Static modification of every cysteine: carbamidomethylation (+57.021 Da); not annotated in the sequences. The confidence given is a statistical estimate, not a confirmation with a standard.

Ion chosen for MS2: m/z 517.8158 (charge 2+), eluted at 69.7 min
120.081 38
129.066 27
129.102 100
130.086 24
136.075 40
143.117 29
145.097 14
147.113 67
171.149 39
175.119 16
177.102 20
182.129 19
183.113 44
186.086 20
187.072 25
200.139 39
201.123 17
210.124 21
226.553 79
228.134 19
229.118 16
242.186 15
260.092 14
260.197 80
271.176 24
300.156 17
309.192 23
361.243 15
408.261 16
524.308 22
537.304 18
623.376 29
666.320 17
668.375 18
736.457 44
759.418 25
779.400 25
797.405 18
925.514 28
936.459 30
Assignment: GAGLLVYTLK
Confidence: 0.99
Alternatives: none
PTMs: none
Calculated mass: 1033.6172 Da
Error: -0.1 ppm
Matched intensity: 41%
Protein match: Alpha-amylase (Ferpe_1956, H9UER2)
Neutral mass: 1033.617 Da
Order not fixed by the main ion series: G1-A2
Fragment annotation: 129.07: b2 | 129.10: y1-H2O | 130.09: y1-NH3 | 136.08: immonium Y | 147.11: y1 | 186.09: b3 | 242.19: y2-H2O | 260.20: y2 | 361.24: y3 | 524.31: y4 | 623.38: y5 | 736.46: y6

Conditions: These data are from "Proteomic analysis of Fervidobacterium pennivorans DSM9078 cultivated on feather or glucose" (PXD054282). Source organism: Fervidobacterium pennivorans DSM 9078. The sample: strain: DSM 9078; genome: CP003260. Cleavage enzyme: trypsin. Data were collected on Orbitrap Exploris 480.